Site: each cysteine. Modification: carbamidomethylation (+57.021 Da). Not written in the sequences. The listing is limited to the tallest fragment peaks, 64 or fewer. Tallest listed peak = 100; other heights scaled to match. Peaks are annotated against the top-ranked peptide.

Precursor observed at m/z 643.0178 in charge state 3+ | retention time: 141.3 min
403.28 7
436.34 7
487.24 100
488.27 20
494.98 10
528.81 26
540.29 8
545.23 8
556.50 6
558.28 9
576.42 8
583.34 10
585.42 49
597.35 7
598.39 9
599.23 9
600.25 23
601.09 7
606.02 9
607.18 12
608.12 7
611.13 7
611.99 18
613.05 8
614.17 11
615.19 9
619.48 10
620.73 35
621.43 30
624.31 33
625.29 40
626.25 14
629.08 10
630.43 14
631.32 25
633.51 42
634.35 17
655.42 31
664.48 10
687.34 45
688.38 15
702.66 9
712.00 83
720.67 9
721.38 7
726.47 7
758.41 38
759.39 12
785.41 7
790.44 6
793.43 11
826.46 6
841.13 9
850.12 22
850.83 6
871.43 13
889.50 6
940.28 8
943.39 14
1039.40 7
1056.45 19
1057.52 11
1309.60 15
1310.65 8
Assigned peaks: 436.34 (y(8)++), 487.24 (y(4)+), 488.27 (y(4)+ isotope), 528.81 (b(10)++), 540.29 (b(5)-H2O+), 558.28 (b(5)+), 576.42 (b(11)-H2O++), 583.34 (y(5)-NH3+), 585.42 (b(11)++), 597.35 (b(6)-H2O+), 600.25 (y(5)+), 601.09 (y(5)+ isotope), 611.99 (b(12)-H2O++), 620.73 (b(12)++), 655.42 (b(13)-H2O++), 664.48 (b(13)++), 687.34 (y(6)+), 688.38 (y(6)+ isotope), 712.00 (b(14)-H2O++), 721.38 (b(14)++), 758.41 (y(7)+), 759.39 (y(7)+ isotope), 793.43 (y(15)++), 850.12 (y(16)++), 871.43 (y(8)+), 943.39 (b(9)+), 1039.40 (b(10)-NH3+), 1056.45 (b(10)+), 1057.52 (b(10)+ isotope)
ID: IDIDTGSLQILASIPENK - high
Modifications: none; Chemical formula: C84H143N21O30; Calculated monoisotopic mass: 1926.0310 Da; Intensity explained: 60%; Cleavages seen: 9 of 17

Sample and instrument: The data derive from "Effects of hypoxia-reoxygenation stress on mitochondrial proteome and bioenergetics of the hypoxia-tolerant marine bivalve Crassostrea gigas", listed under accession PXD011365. This sample is of Magallana gigas origin. The sample: material: gill mitochondria; extract: phosphoprotein-enriched mitochondrial proteins. The peptides come from proteins digested with trypsin. Ion dissociation was performed by CID. Fragment m/z values are accurate only to about 0.5.